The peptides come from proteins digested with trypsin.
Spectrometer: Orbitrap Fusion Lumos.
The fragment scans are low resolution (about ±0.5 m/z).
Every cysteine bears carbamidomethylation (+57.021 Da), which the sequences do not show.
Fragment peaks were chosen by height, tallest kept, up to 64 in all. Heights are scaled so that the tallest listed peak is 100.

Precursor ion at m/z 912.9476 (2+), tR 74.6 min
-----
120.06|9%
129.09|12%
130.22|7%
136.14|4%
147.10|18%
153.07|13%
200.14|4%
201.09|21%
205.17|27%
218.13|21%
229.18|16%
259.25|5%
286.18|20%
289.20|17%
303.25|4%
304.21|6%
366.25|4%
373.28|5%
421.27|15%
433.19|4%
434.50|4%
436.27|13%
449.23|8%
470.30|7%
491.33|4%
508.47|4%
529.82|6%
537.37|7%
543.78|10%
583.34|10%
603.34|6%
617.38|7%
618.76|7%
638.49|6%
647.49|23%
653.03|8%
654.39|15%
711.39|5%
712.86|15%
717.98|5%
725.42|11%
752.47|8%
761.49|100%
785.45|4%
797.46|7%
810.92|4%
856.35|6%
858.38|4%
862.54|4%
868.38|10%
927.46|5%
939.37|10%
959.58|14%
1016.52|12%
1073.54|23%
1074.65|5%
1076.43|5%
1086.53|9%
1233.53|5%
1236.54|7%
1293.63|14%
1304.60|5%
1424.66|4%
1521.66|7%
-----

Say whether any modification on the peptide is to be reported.
Modifications to report: none.

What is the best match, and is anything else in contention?
FGVPMGYGGPHAAFFAAK
Posterior probability: 99%

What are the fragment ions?
129.09 y1-H2O; 136.14 imm Y; 147.10 y1; 200.14 y2-H2O; 201.09 y2-NH3; 205.17 b2; 218.13 y2; 286.18 b3-H2O; 289.20 y3; 304.21 b3; 373.28 a4; 436.27 y4; 537.37 y11²⁺; 583.34 y5; 618.76 y12²⁺; 647.49 y13²⁺; 654.39 y6; 712.86 y14²⁺; 725.42 y7; 752.47 b7; 761.49 y15²⁺; 810.92 y16²⁺; 862.54 y8; 959.58 y9; 1016.52 y10; 1073.54 y11; 1074.65 y11 13C; 1236.54 y12; 1293.63 y13; 1424.66 y14; 1521.66 y15

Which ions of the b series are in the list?
b2, b3 and b7.